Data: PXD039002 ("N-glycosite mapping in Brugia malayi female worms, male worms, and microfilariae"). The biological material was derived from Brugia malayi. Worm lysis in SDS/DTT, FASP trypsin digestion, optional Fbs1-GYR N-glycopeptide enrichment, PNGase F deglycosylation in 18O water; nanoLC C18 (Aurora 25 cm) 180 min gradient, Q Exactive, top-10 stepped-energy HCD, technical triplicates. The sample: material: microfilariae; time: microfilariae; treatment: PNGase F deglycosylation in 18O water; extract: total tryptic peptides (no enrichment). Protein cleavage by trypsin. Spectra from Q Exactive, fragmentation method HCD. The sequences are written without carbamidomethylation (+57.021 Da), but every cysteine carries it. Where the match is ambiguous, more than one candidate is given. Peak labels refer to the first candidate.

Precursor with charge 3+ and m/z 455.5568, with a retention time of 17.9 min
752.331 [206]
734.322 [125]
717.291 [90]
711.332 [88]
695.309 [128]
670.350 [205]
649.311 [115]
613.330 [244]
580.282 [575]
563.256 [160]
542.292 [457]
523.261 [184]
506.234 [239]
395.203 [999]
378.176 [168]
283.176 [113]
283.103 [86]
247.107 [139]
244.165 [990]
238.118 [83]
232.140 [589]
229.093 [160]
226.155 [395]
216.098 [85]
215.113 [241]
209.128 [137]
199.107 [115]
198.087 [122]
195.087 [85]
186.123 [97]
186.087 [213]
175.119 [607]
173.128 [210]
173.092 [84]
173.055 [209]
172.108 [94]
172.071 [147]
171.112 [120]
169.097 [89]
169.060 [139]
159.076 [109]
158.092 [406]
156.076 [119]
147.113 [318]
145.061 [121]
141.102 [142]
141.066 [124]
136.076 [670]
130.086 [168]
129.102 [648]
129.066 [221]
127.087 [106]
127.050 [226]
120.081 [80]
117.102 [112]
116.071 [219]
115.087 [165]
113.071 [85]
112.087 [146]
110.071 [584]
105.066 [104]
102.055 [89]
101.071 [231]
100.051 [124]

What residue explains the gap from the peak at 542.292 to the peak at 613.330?
For a gap of 71.038, the match is alanine (A), with residue mass 71.037.

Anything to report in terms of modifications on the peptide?
None.

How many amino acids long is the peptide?
Its length is 14 residues.

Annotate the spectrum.
101.071 -> imm Q, 105.066 -> b2-NH3(2+), 112.087 -> imm R-NH3, 129.066 -> int(GA), 136.076 -> imm Y, 141.066 -> int(TG-H2O), 145.061 -> int(GD-CO), 158.092 -> y1-NH3, 159.076 -> int(TG), 171.112 -> int(PT-CO), 173.055 -> int(GD), 175.119 -> y1, 186.087 -> int(GQ), 198.087 -> int(GTG-H2O), 199.107 -> int(PT), 209.128 -> b2-NH3, 215.113 -> y2-NH3, 216.098 -> int(GTG), 226.155 -> b2, 232.140 -> y2, 378.176 -> y3-NH3, 395.203 -> y3, 506.234 -> y4-NH3, 523.261 -> y4, 542.292 -> b6, 563.256 -> y5-NH3, 580.282 -> y5, 613.330 -> b7, 670.350 -> b8, 695.309 -> y6, 734.322 -> y7-H2O, 752.331 -> y7

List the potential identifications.
KPTGTGAGDGQYGR
Reliability: 99%
Other candidates: none found

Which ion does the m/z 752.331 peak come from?
That peak, m/z 752.331, is y7: the last 7 residues (GDGQYGR), charge 1+.

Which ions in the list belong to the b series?
b2, b6, b7 and b8.

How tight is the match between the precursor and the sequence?
Theory gives m/z 455.5566; the error is then +0.4 ppm.